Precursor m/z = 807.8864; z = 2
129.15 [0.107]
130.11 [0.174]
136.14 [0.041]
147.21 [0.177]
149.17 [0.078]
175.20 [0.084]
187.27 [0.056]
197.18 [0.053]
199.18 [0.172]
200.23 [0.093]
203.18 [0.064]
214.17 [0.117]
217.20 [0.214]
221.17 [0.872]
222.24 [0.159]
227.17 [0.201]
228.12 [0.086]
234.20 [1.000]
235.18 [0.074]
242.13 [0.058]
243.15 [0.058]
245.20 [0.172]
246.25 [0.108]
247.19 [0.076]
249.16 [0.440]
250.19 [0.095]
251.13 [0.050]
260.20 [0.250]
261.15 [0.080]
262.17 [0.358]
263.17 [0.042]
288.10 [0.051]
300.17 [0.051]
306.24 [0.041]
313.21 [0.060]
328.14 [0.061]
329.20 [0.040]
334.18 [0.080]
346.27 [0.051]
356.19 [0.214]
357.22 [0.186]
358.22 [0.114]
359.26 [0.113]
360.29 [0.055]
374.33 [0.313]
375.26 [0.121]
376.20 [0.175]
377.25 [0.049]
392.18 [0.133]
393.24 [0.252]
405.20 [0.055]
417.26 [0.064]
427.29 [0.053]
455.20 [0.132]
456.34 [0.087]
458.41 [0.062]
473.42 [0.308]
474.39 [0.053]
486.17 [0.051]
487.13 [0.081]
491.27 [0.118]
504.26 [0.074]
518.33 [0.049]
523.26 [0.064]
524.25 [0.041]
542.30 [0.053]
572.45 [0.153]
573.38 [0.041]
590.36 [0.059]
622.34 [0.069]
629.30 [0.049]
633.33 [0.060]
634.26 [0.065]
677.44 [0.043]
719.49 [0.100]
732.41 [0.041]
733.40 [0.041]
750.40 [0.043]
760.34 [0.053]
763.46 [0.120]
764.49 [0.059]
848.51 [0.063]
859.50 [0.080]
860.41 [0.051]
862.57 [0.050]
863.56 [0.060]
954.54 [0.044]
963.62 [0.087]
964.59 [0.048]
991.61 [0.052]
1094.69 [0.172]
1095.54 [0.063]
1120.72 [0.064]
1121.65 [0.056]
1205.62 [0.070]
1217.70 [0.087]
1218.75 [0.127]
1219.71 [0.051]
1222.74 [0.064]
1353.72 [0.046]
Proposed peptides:
  NFMQMDEFVVNLK 99%
Elemental formula: C72H111N17O21S2
Mass error: +0.0 ppm
Bond coverage: 11 of 12
Measured neutral mass: 1613.758 Da
Peptide ends: one end was not made by the enzyme
Order taken from the database: N1-F2
Fragment matches:
- a2, 234.20
- b2, 262.17
- y3, 374.33
- y4, 473.42
- b3, 393.24
- y2, 260.20
- y1, 147.21
- b3-NH3, 376.20
- y1-NH3, 130.11
- b2-NH3, 245.20
- y9, 1094.69
- y5, 572.45
- y1-H2O, 129.15
- y6, 719.49
- y8, 963.62
- b4-NH3, 504.26
- y10-NH3, 1205.62
- b5-H2O, 634.26
- y10, 1222.74
- y9 13C, 1095.54
- y7, 848.51
- y4 13C, 474.39
- b3-NH3 13C, 377.25
- y8 13C, 964.59
- y11, 1353.72
- b6-NH3, 750.40
- y11++, 677.44
- y5 13C, 573.38

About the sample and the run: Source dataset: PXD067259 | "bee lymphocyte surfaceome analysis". The sample was taken from Apis mellifera. The sample: material: hemocytes; extract: cell-surface tryptic shaving peptides. Proteins were cut into peptides with trypsin. These are HCD spectra acquired on Orbitrap Exploris 240. MS2 resolution: low (0.5 m/z tolerance).